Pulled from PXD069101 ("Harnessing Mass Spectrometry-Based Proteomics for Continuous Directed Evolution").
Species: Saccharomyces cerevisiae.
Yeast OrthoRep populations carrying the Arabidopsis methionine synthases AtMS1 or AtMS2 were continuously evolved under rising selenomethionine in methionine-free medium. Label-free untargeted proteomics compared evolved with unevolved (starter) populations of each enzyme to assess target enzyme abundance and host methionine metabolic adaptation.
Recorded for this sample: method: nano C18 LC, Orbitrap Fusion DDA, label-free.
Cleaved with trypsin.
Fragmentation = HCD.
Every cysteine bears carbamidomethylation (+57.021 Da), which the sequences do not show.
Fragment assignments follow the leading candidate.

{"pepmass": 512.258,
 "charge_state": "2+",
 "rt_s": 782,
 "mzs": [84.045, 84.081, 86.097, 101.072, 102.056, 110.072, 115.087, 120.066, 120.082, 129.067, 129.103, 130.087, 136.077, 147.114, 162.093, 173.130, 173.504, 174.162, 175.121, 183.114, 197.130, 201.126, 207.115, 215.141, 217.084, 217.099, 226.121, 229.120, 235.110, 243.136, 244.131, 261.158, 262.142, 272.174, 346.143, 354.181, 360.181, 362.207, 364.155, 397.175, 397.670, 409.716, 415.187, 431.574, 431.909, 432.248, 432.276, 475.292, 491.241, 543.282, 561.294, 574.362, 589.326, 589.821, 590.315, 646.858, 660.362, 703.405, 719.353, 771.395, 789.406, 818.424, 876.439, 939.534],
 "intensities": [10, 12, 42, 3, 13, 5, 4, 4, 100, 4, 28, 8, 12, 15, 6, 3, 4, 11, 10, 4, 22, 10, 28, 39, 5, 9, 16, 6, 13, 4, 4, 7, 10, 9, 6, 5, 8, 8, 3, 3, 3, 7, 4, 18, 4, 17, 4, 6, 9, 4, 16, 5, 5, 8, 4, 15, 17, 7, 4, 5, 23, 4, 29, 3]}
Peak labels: immonium E-H2O at 84.045; immonium K-NH3 at 84.081; immonium L/I at 86.097; immonium E at 102.056; immonium F at 120.082; y1-H2O at 129.103; y1-NH3 at 130.087; y1 at 147.114; internal EV-CO at 201.126; a2 at 207.115; internal SE at 217.084; b2-H2O at 217.099; internal EV at 229.120; b2 at 235.110; y2-H2O at 244.131; y2 at 262.142; b3-H2O at 346.143; b3 at 364.155; internal EVEG at 415.187; y4 at 432.248; y5-H2O at 543.282; y5 at 561.294; y6 at 660.362; y7-H2O at 771.395; y7 at 789.406; y8 at 876.439
Top candidate: FSEVEGLDK, very strong
PTMs: none; Monoisotopic mass: 1022.4920 Da; Bond coverage: 7 of 8; Source protein: Ubiquitin-activating enzyme E1 1 (UBA1, P22515); Position in protein: 213-221; Residues whose order the peaks leave open: G6-L7